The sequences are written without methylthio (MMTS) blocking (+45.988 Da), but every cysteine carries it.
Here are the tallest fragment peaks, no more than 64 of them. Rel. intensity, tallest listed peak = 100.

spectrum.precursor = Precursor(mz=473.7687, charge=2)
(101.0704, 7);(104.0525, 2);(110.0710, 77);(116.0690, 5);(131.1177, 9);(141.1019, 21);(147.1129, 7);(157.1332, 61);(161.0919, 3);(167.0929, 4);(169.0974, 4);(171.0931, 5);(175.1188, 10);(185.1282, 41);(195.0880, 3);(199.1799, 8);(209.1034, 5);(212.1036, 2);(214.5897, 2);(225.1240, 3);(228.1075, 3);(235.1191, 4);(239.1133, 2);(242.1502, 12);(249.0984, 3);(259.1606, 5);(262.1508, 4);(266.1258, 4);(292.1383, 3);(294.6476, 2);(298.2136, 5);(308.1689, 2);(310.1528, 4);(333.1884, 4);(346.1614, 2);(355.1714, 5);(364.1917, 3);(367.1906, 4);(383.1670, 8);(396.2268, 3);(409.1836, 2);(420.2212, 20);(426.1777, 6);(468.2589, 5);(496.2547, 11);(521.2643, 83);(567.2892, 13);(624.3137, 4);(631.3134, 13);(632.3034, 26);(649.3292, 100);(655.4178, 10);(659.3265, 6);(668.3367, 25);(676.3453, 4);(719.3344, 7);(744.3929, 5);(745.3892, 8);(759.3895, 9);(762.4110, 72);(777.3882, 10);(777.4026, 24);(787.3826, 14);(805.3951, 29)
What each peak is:
Q immonium	101.0704
a2	157.1332
y1	175.1188
b2	185.1282
internal LQ	242.1502
y2	262.1508
b3	298.2136
y3	333.1884
y4	420.2212
y5	521.2643
y6-H2O	631.3134
y6-NH3	632.3034
y6	649.3292
y7-H2O	744.3929
y7-NH3	745.3892
y7	762.4110
Possible peptides:
* ALLQTSASR	99%
Mods: none
Molecular formula: C39H71N13O14
Calculated mass: 945.5243 Da
Mass error: -1.6 ppm
Explained intensity: 54%
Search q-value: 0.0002
From protein: Proliferation-associated protein 2G4 (Pa2g4, A0AAD8CHT9)
Location: 356-364
Residues the ladder does not order: A1-L2

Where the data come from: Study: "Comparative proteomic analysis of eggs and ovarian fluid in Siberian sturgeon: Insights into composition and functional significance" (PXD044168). Taxon: Acipenser baerii. The enzyme used for digestion was trypsin. Run on Orbitrap Exploris 480.